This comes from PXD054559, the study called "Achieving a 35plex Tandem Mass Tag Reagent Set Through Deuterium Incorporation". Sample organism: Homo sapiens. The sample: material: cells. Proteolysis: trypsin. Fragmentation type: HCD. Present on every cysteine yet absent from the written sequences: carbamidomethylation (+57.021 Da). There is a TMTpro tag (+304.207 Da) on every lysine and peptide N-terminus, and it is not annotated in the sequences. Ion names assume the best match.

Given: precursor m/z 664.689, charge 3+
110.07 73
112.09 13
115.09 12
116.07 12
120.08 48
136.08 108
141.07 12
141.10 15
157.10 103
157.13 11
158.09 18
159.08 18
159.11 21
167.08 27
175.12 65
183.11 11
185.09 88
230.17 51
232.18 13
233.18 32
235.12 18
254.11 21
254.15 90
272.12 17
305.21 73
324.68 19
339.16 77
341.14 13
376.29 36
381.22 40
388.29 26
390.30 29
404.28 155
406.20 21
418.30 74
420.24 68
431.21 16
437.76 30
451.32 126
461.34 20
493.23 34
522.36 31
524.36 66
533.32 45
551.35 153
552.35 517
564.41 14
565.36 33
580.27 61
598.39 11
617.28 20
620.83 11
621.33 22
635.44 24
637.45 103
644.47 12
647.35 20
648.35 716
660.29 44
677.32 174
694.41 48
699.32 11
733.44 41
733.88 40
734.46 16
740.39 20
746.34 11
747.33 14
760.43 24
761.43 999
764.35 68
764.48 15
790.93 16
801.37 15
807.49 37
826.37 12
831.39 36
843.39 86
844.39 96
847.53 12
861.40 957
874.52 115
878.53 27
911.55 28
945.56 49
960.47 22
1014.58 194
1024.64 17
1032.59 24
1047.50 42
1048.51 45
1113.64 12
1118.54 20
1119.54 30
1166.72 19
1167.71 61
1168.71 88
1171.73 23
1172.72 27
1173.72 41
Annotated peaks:
112.09 → R-NH3 immonium
141.07 → int. AS-H2O
157.10 → int. PS-CO
158.09 → y1-NH3
159.08 → int. AS
167.08 → int. PS-H2O
175.12 → y1
185.09 → int. PS
254.11 → int. SPS-H2O
272.12 → int. SPS
305.21 → whole tag
339.16 → y7++
406.20 → y4
420.24 → b1
431.21 → y9++
493.23 → y5
533.32 → b2
580.27 → y6
648.35 → b3
660.29 → y7-NH3
677.32 → y7
733.44 → a4
746.34 → y8-H2O
747.33 → y8-NH3
761.43 → b4
764.35 → y8
843.39 → y9-H2O
861.40 → y9
874.52 → b5
945.56 → b6
960.47 → y10
1014.58 → b7-H2O
1032.59 → b7
1047.50 → y11
1048.51 → y11 iso1
1113.64 → b8-H2O
1118.54 → y12
Ranking:
1. DLDLLASVPSPSSSGSR	99%
Modifications: only the fixed ones
Elemental formula: C78[13C]7H143N21[15N]2O31
Explained intensity: 60%
Protein match: Stromal membrane-associated protein 2 (SMAP2, Q8WU79)
Position in protein: 210-226
Precursor neutral mass: 1991.045 Da
Residues the ladder does not order: S14-S16